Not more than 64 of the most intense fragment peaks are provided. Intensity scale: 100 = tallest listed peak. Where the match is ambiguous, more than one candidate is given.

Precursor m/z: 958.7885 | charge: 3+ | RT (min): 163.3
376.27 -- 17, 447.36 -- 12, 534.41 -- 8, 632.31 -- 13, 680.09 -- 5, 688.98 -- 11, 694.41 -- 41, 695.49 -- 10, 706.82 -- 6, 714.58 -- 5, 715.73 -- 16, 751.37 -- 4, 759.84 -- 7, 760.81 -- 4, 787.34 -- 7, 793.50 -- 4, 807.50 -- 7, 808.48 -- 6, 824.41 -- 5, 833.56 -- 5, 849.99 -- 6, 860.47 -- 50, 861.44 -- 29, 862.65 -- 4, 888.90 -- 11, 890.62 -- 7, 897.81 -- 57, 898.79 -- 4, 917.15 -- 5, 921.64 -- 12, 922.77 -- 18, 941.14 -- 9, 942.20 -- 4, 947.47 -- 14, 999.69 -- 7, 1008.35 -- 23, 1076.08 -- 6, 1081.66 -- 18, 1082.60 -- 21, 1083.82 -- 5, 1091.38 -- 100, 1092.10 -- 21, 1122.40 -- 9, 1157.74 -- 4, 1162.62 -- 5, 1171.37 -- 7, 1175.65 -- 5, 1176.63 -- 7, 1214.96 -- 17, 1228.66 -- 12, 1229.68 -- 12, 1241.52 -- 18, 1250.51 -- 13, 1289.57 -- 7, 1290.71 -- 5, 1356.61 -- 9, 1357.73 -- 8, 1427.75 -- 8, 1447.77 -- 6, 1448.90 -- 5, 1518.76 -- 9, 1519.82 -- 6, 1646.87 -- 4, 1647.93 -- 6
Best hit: [+229.1629]-EC[+57.0215]LPMPSMNSAAQFC[+57.0215]NIC[+57.0215]SAK[+229.1629] (firm)
Modified residues: a TMT 6/10/11-plex tag on the N-terminus, carbamidomethylation on C2, carbamidomethylation on C15, carbamidomethylation on C18 and a TMT 6/10/11-plex tag on K21; Calculated monoisotopic mass: 2873.3408 Da; Mass error: +1.0 ppm; Backbone bonds with an ion: 15 of 20; From protein: Vacuolar protein sorting-associated protein 41 homolog (VPS41, P49754); Residues whose order the peaks leave open: E1-L3, P4-M5, P6-M8
Annotated peaks:
ion	m/z
b17 2+	1091.38
b14 2+	897.81
b5	860.47
y4	694.41
b5 13C	861.44
y16 2+	1008.35
y7	1081.66
y1	376.27
b19 2+	1214.96
b3	632.31
y6	921.64
y2	447.36
y8	1228.66
b10 2+	688.98
y4 13C	695.49
y18 2+	1122.40
y9	1356.61
b12	1518.76
y3	534.41
y9 13C	1357.73
y10	1427.75
y5	807.50
b9	1289.57
b12 2+	759.84
b12 13C	1519.82
b11	1447.77
b8	1175.65
b9 13C	1290.71
y10 2+	714.58
b11 13C	1448.90
b13	1646.87
y12 2+	793.50

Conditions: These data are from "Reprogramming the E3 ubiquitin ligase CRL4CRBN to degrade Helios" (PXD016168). Organism(s): Homo sapiens. Conditions of this sample: run type: fraction series; strain: Jurkat; material: cells; health: T-cell acute lymphoblastic leukemia cell line; time: 4 hours; tmt channels: vehicle (DMSO) x3, ALV1 1 µM, ALV2 1 µM; fraction: 11. Protease for the digest: trypsin. Acquisition details: instrument Orbitrap Fusion Lumos, fragmentation CID. MS2 resolution: low (0.5 m/z tolerance).